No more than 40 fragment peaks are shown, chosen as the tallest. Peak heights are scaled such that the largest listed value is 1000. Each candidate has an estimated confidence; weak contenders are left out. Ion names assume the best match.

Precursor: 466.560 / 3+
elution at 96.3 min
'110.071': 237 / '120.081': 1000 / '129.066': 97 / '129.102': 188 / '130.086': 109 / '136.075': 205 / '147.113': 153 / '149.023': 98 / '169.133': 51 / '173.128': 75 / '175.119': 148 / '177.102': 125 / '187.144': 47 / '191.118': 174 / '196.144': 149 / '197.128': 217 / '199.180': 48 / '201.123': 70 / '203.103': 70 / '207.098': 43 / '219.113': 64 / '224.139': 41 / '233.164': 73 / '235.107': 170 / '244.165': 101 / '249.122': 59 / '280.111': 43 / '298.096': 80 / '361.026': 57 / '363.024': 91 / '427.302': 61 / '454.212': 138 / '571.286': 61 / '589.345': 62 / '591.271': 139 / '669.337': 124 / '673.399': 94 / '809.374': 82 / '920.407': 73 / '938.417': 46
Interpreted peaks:
immonium F: 120.081
immonium H: 110.071
y1-H2O: 129.102
AF-CO internal: 191.118
y1: 147.113
y4: 591.271
y3: 454.212
y1-NH3: 130.086
y6: 809.374
HC[Carbamidomethyl] internal: 298.096
y7-H2O: 920.407
AF internal: 219.113
b5-H2O: 571.286
y7: 938.417
b2-H2O: 224.139
First choice: QIAFEAFHC[Carbamidomethyl]FK, probability 99%
Calculated mass: 1396.6598 Da | Share of listed intensity explained: 52% | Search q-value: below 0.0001 | Protein's organism: Schistosoma mansoni | Measured neutral mass: 1396.658 Da

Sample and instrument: The specimen is from Schistosoma mansoni. The peptides come from proteins digested with trypsin.